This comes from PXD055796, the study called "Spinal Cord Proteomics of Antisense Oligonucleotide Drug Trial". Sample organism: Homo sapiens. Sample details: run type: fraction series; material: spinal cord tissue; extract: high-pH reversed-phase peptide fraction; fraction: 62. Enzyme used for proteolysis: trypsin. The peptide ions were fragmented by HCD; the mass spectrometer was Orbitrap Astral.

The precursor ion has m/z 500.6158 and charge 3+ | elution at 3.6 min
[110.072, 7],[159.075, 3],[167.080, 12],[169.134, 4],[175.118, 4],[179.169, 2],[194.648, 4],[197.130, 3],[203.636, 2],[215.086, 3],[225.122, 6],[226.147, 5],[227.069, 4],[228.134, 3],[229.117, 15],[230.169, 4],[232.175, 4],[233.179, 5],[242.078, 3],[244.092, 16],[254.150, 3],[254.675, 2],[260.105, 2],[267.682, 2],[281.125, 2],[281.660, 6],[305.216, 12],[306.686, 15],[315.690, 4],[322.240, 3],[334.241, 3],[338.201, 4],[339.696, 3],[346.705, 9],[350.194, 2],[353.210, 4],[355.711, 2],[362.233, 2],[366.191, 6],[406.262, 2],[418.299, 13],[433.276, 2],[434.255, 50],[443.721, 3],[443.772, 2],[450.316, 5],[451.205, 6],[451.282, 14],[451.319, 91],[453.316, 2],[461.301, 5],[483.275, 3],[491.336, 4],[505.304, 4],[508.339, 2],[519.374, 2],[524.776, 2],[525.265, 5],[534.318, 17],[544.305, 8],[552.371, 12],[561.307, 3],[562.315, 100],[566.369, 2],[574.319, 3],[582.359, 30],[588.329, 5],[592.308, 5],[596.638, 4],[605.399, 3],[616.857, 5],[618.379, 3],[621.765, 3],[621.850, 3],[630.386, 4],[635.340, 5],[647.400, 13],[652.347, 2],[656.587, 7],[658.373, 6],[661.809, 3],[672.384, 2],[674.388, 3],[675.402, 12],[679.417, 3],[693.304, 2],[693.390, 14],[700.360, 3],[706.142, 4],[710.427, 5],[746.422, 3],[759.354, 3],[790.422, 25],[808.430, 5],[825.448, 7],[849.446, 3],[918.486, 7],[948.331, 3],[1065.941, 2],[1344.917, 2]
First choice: [TMTpro]-EQIDQMK[TMTpro] (99%)
Mods: a TMTpro tag on the N-terminus and a TMTpro tag on K7 | Elemental formula: C52[13C]14H112N12[15N]4O20S | Monoisotopic mass: 1498.8311 Da | Precursor mass error: -3.7 ppm | Cleavages seen: 6 of 6 | Taxon: Homo sapiens | Cleavage: one end was not made by the enzyme
Peak annotations:
mz,ion
562.315,b2
451.319,y1
434.255,b1
582.359,y2
790.422,b4
534.318,a2
244.092,internal DQ
229.117,internal ID
693.390,y3-NH3
647.400,a3
675.402,b3
305.216,tag ion
544.305,b2-H2O
918.486,b5
825.448,y4
658.373,b3-NH3
710.427,y3
808.430,y4-NH3
406.262,a1
260.105,internal QM
355.711,y3(2+)